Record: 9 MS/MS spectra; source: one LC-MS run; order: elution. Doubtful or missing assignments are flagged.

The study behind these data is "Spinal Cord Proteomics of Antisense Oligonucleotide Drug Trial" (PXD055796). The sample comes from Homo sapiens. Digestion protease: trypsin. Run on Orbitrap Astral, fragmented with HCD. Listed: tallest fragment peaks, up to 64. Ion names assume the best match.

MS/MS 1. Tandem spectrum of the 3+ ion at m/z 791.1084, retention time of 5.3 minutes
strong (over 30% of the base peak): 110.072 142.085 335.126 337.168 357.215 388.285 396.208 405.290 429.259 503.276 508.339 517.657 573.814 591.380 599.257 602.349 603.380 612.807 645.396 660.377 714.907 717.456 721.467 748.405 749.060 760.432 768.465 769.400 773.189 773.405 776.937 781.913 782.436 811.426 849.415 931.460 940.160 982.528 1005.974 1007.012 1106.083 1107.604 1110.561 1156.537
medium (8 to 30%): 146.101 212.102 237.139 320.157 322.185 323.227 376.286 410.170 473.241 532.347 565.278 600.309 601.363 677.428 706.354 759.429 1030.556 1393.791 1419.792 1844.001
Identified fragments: -
Top hit: unassigned

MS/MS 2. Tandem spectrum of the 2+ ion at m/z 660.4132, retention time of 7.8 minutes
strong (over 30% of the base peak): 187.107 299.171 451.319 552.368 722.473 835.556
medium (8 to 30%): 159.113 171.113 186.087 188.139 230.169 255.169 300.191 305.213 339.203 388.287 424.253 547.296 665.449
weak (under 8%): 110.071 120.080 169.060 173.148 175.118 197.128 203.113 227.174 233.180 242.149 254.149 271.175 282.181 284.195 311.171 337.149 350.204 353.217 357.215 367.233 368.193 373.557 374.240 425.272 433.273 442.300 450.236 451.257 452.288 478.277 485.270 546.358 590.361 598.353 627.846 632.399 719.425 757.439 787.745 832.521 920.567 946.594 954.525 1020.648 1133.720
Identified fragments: y1 +K[+304.2071] = 451.319, y2 +T = 552.368, y3 +I = 665.449, y4 +G = 722.473, y5 +L = 835.556, y8 +LGQ = 1133.720, b2 +SV = 187.107, b3 +L = 300.191, b4 +G = 357.215, b5 +Q = 485.270, b6 +L = 598.353, y6-NH3 = 946.594, b3-H2O = 282.181, b4-H2O = 339.203, a2 = 159.113, internal-LG = 171.113, internal-GQ = 186.087, internal-QL = 242.149, internal-LGI = 284.195, internal-LGQ = 299.171, intact tag = 305.213
Top hit: SVLGQLGITK[+304.2071]
Chance of being right: 99%
Formula: C53[13C]7H107N13[15N]2O17; Share of listed intensity explained: 68%; Bonds covered: 8 of 9; Protein's organism: Homo sapiens

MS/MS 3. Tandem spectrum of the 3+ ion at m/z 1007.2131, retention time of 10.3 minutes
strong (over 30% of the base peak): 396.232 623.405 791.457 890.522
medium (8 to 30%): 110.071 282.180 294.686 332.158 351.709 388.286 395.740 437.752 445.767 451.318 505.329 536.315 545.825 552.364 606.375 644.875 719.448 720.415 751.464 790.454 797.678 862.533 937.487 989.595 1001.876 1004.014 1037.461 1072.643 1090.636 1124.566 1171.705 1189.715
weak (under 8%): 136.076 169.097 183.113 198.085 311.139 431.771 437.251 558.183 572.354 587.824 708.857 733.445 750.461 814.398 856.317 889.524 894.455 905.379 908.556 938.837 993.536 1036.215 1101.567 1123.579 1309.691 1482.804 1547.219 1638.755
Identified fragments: y1 +K[+304.2071] = 451.318, y2 +T = 552.364, y3 +A = 623.405, y4 +Q = 751.464, b2 +[+304.2071]-TV = 505.329, b3 +T = 606.375, b4 +N = 720.415, b5 +A = 791.457, b6 +V = 890.522, b7 +V = 989.595, b8 +T = 1090.636, b9 +V = 1189.715, y4-H2O = 733.445, y5-NH3^2 = 445.767, b8-H2O = 1072.643, b9-H2O = 1171.705, a6 = 862.533, internal-PA = 169.097, internal-YF = 311.139, internal-PAY = 332.158, imm Y = 136.076
Top hit: [+304.2071]-TVTNAVVTVPAYFN[+0.9840]DSQRQATK[+304.2071]
Chance of being right: 60%
Runners-up: [+304.2071]-TVTNAVVTVPAYFNDSQ[+0.9840]RQATK[+304.2071] (confidence 25%); [+304.2071]-TVTNAVVTVPAYFNDSQRQ[+0.9840]ATK[+304.2071] (confidence 5%)
Protein's organism: Homo sapiens

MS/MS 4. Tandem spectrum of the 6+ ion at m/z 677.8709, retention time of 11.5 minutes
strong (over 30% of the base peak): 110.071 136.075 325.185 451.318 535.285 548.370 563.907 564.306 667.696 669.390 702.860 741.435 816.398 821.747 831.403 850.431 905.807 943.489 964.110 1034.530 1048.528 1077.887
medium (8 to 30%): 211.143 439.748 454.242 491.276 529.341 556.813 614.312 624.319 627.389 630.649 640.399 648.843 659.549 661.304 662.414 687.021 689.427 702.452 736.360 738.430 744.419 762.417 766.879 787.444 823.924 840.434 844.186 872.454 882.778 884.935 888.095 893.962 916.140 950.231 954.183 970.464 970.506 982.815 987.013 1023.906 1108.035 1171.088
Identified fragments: y1 +K[+304.2071] = 451.318, y2 +P = 548.370, y3 +N = 662.414, b3 +[+304.2071]-IWH = 741.435, b4^2 +H = 439.748, b9^2 = 766.879, imm H = 110.071, imm Y = 136.075
Top hit: [+304.2071]-IWHHTFYNELRVAPEEHPTLLTEAPLNPK[+304.2071] as its M+1 isotope
Chance of being right: 55%
Runners-up: something unlisted (confidence 45%)

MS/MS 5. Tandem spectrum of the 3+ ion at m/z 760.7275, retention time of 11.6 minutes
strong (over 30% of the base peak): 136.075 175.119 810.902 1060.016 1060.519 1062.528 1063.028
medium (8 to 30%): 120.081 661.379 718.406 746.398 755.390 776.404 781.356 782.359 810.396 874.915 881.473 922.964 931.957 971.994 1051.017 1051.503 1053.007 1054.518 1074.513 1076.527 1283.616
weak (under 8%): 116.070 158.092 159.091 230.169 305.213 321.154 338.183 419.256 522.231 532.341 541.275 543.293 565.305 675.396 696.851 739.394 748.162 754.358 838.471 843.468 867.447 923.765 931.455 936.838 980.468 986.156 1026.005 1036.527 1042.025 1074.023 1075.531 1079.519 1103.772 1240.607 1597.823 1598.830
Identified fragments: -
Top hit: none found

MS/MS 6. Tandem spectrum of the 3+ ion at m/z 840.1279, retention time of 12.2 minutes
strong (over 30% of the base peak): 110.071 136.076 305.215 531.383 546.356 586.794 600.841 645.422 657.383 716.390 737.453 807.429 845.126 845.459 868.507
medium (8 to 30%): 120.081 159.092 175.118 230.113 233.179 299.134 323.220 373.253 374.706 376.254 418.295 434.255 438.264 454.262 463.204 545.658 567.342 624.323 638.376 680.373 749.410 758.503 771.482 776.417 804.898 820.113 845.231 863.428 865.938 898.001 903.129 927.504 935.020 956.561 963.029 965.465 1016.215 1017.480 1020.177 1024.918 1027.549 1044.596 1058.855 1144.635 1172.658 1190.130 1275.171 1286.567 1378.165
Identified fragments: y1 +R = 175.118, y3 +VV = 373.253, y7 = 771.482, y9 +NA = 956.561, y11 +GM = 1144.635, b1 +[+304.2071]-A = 376.254, b3 +IG = 546.356, b4 +V = 645.422, b5 +L = 758.503, intact tag = 305.215
Top hit: [+304.2071]-AIGVLTSGGDAQGMNAAVR[+0.9840]AVVR
Chance of being right: 40%
Runners-up: something unlisted (confidence 60%)

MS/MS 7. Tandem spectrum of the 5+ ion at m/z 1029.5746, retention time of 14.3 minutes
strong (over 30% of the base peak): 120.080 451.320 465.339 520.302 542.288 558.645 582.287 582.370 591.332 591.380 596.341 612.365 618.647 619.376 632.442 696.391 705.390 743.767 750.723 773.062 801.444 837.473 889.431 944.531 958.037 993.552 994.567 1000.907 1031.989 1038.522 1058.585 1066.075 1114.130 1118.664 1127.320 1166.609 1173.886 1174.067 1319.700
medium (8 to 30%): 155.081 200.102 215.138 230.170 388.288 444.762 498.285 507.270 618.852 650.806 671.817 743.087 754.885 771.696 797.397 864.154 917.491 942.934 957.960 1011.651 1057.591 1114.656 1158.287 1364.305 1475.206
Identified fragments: y1 +K[+304.2071] = 451.320, y8 = 1118.664, b9^2 = 837.473, b9^3 = 558.645, b10^3 +L = 596.341, b11^2 +Q = 958.037, b12^2 +A = 993.552, b13^2 +Q = 1057.591, b13^3 = 705.390, b14^2 +I = 1114.130, b14^3 = 743.087
Top hit: [+304.2071]-K[+304.2071]VHEEEIAELQAQIQYAQISVEMDVTK[+304.2071]PDLSAALK[+304.2071] as its M+2 isotope
Chance of being right: 55%
Runners-up: something unlisted (confidence 45%)

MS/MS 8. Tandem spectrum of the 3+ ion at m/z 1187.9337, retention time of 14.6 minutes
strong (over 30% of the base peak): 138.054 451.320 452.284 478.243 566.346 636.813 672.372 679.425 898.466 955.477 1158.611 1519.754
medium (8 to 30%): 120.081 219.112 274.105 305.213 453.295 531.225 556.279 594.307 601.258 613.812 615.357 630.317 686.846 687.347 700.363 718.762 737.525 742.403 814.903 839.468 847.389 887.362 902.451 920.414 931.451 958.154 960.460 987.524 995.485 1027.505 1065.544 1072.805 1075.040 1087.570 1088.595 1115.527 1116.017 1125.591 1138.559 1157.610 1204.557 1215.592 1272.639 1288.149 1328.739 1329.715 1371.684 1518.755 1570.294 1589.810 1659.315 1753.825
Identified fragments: y1 +K[+304.2071] = 451.320, y2 +D = 566.346, y3 +L = 679.425, y4 +C[+57.0215] = 839.468, y6 +TF = 1087.570, y7 +A = 1158.611, y9 +GL = 1328.739, b1 +[+304.2071]-F = 452.284, b2 +Y = 615.357, b3 +G = 672.372, b5 +PE = 898.466, b6 +G = 955.477, b8 +PY = 1215.592, b9 +G = 1272.639, b10 +V = 1371.684, b11 +F = 1518.755, b12 +A = 1589.810, internal-FA = 219.112, internal-DAS = 274.105, internal-PEGPYG = 601.258, imm F = 120.081, intact tag = 305.213, b11 M+1 = 1519.754
Top hit: [+304.2071]-FYGPEGPYGVFAGRDASRGLATFC[+57.0215]LDK[+304.2071] as its M+2 isotope
Chance of being right: 90%
Formula: C150[13C]14H245N37[15N]4O45S; Share of listed intensity explained: 52%; Bonds covered: 17 of 26; Protein's organism: Homo sapiens

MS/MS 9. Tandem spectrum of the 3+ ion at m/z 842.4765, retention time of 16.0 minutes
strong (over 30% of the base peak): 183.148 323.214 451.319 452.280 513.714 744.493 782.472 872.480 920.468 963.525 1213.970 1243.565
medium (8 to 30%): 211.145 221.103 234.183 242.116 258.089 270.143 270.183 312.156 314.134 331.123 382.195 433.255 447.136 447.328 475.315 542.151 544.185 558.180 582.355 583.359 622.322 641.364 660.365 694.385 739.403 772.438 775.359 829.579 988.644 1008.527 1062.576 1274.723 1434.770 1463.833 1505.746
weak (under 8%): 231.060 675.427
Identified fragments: y1 +K[+304.2071] = 451.319, y2 +M = 582.355, y4 +TV = 782.472, b2 +[+304.2071]-AV = 475.315, b5 +IGV = 744.493, b11 = 1434.770, a2 = 447.328
Top hit: [+304.2071]-AVIGVLMDDTDPLVTVMK[+304.2071]
Chance of being right: 85%
Runners-up: something unlisted (confidence 15%)
Formula: C100[13C]14H195N21[15N]4O33S2; Share of listed intensity explained: 17%; Bonds covered: 6 of 17; Protein's organism: Homo sapiens